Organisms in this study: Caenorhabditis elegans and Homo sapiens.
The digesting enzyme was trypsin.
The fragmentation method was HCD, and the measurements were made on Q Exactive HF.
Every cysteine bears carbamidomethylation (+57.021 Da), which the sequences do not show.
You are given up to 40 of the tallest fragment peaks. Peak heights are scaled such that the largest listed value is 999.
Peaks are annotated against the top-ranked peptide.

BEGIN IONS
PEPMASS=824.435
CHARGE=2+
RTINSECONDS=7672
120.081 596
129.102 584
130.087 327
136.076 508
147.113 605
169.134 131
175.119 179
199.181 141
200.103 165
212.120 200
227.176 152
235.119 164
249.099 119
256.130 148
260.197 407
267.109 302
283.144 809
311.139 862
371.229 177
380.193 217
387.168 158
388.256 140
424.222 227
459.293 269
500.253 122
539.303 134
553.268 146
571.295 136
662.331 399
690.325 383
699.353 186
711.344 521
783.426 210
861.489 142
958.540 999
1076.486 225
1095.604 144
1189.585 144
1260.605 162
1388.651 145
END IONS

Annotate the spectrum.
| m/z | ion |
|---|---|
| 120.081 | imm F |
| 129.102 | y1-H2O |
| 130.087 | y1-NH3 |
| 136.076 | imm Y |
| 147.113 | y1 |
| 200.103 | AQ internal |
| 235.119 | HP internal |
| 249.099 | EH-H2O internal |
| 256.130 | PSA internal |
| 260.197 | y2 |
| 267.109 | EH internal |
| 283.144 | a2 |
| 311.139 | b2 |
| 371.229 | y3-NH3 |
| 380.193 | LEH internal |
| 387.168 | PSAM internal |
| 388.256 | y3 |
| 424.222 | b3 |
| 459.293 | y4 |
| 500.253 | PSAML internal |
| 539.303 | y10-H2O²⁺ |
| 553.268 | b4 |
| 571.295 | PSAMLA internal |
| 662.331 | a5 |
| 690.325 | b5 |
| 861.489 | y8 |
| 958.540 | y9 |
| 1076.486 | b9 |
| 1095.604 | y10 |
| 1260.605 | b11 |

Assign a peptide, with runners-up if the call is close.
#1 FYLEHPSAMLAQLK (confidence 99%)

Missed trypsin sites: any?
None.

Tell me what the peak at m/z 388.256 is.
At m/z 388.256 the ion is y3, which denotes the last 3 residues (QLK), charge 1+.

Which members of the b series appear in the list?
b2, b3, b4, b5, b9 and b11.

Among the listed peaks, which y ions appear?
y1, y2, y3, y4, y8, y9 and y10.